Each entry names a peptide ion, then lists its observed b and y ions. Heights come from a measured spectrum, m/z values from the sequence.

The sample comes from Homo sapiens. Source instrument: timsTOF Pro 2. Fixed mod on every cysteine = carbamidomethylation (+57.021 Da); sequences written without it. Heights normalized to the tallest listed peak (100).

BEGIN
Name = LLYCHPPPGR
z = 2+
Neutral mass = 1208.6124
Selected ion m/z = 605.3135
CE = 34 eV
523.299, 100% [y5]
390.239, 72% [b3]
687.328, 54% [b5]
329.193, 47% [y3]
426.246, 41% [y4]
660.358, 29% [y6]
983.452, 27% [y8]
881.434, 11% [b7]
END

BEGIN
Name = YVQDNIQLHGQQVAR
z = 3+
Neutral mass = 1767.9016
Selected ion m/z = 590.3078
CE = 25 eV
648.820, 100% [b11++]
689.863, 99% [y12++]
575.328, 90% [y10++]
733.352, 82% [b6]
753.892, 76% [y13++]
658.363, 65% [y6]
803.426, 53% [y14++]
1149.649, 31% [y10]
END

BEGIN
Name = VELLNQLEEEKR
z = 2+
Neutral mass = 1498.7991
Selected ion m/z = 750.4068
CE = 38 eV
561.299, 100% [y4]
1158.611, 52% [y9]
803.426, 49% [y6]
229.118, 42% [b2]
697.388, 41% [b6]
303.214, 39% [y2]
342.202, 32% [b3]
690.342, 28% [y5]
931.484, 25% [y7]
1271.695, 19% [y10]
1045.527, 18% [y8]
END

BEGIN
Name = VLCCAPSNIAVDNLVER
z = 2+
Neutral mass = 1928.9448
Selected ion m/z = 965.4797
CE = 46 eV
902.386, 100% [b8]
630.357, 77% [y5]
844.452, 77% [y7]
373.190, 70% [b3]
915.489, 57% [y8]
1326.701, 50% [y12]
604.258, 49% [b5]
1015.470, 30% [b9]
745.384, 28% [y6]
END

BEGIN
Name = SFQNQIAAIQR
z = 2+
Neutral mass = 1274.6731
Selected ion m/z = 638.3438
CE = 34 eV
487.299, 100% [y4]
671.420, 78% [y6]
605.268, 77% [b5]
363.166, 70% [b3]
973.510, 60% [b9]
913.521, 55% [y8]
303.178, 53% [y2]
558.336, 50% [y5]
799.478, 47% [y7]
718.352, 45% [b6]
789.389, 41% [b7]
END